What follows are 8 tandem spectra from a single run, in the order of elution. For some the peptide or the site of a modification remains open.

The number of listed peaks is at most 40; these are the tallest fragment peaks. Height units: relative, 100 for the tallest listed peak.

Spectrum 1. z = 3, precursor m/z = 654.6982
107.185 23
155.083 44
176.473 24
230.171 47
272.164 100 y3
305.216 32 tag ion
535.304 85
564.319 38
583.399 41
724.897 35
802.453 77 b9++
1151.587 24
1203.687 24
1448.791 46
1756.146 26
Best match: [TMTpro]-RK[TMTpro]PPPGC[Carbamidomethyl]SDSPGV
Certainty: possible
Competing matches: nothing close

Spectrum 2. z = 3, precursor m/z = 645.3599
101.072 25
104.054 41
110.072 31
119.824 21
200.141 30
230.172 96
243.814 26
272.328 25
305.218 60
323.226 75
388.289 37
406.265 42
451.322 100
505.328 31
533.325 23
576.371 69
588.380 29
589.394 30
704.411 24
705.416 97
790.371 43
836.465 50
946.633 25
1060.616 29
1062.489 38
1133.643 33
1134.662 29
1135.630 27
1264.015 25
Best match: unknown

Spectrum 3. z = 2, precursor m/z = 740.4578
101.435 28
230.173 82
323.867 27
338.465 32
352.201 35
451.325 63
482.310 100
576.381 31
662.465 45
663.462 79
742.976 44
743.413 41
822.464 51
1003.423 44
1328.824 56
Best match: unknown

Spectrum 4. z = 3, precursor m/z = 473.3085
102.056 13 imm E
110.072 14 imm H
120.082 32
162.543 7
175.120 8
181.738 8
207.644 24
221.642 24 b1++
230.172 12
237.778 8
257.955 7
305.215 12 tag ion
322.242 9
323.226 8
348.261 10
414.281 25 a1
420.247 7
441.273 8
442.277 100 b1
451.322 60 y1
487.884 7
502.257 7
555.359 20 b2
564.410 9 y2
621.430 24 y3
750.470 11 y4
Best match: [TMTpro]-HIIEGLK[TMTpro]
Certainty: probable
Competing matches: nothing close
Modified residues: a TMTpro tag on the N-terminus and a TMTpro tag on K7; Elemental formula: C53[13C]14H114N12[15N]4O16; Calculated monoisotopic mass: 1416.8950 Da; Error: +6.1 ppm; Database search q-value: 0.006

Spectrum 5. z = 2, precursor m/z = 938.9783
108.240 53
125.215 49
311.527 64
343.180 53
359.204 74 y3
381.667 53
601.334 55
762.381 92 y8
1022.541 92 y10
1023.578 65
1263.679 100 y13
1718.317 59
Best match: [Acetyl]-GTPGTSAGALFLSSASAPSR
Certainty: possible
Competing matches: nothing close

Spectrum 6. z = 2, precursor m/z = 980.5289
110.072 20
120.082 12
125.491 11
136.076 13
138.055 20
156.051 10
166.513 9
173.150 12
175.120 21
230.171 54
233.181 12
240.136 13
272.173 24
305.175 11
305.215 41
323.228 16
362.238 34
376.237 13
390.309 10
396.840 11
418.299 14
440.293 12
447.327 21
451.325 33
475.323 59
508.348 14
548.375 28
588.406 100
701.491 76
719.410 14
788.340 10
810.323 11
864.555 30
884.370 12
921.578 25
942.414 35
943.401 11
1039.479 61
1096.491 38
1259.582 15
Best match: no reliable match

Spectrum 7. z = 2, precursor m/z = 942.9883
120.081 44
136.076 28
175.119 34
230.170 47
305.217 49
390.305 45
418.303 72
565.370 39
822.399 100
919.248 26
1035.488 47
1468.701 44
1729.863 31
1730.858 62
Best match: unidentified

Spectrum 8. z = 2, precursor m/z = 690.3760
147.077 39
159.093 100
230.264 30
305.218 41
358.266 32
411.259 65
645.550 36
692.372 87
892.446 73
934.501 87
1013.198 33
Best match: unassigned

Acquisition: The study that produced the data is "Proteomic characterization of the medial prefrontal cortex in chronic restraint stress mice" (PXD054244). organism=Mus musculus. Sample details: material: medial prefrontal cortex. Cleaved with trypsin. The measurements were made on Orbitrap Fusion Lumos.